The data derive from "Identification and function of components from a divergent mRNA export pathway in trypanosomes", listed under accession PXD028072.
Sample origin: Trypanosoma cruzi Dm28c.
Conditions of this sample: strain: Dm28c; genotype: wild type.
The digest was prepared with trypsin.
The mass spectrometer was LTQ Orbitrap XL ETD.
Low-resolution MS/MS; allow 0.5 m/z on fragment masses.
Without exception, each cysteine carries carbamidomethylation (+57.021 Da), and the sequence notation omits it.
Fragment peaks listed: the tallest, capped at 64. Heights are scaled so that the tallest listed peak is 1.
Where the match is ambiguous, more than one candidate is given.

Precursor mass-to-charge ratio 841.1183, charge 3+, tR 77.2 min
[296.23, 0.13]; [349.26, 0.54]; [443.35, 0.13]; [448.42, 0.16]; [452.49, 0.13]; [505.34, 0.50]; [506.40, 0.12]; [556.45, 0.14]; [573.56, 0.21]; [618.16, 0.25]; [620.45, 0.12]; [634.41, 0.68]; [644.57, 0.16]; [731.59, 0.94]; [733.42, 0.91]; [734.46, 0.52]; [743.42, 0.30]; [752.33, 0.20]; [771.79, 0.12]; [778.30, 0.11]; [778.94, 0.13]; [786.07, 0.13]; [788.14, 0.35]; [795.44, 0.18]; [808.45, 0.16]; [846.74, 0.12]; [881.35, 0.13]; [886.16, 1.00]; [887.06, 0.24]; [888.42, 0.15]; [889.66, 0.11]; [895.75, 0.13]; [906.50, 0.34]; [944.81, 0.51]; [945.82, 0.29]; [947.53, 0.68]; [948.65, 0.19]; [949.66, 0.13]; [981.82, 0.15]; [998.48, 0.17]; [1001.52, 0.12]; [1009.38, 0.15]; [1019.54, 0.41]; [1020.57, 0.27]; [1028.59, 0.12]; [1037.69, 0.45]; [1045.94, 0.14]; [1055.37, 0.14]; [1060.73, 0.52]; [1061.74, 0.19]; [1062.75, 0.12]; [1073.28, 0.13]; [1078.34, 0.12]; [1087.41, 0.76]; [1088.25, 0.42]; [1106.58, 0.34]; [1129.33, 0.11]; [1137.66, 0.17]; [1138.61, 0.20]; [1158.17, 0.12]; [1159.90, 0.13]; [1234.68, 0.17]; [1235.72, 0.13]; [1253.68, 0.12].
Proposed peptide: TALQEAEYLSGAQVLTIVEGVTTK [secure]
Mods: none; Molecular formula: C111H185N27O39; Precursor error: +0.3 ppm; Cleavages seen: 13 of 23; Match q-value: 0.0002; Taxon: Trypanosoma cruzi
Fragment annotation:
ion	m/z
b17-H2O^2	886.16
b14^2	731.59
y7	733.42
b21^2	1087.41
y6	634.41
y9	947.53
y3	349.26
y10	1060.73
y7 iso1	734.46
b18^2	944.81
y5	505.34
b20^2	1037.69
b9	1019.54
b15^2	788.14
b8	906.50
b10	1106.58
b7	743.42
b9 iso1	1020.57
b12^2	618.16
y10 iso1	1061.74
y9 iso1	948.65
b12	1234.68
b22^2	1137.66
y16^2	808.45
y4	448.42
y12^2	644.57
b19^2	1009.38
b8-H2O	888.42
b15-H2O^2	778.94
b12 iso1	1235.72
b20-H2O^2	1028.59
y5 iso1	506.40
b21-H2O^2	1078.34
b9-H2O	1001.52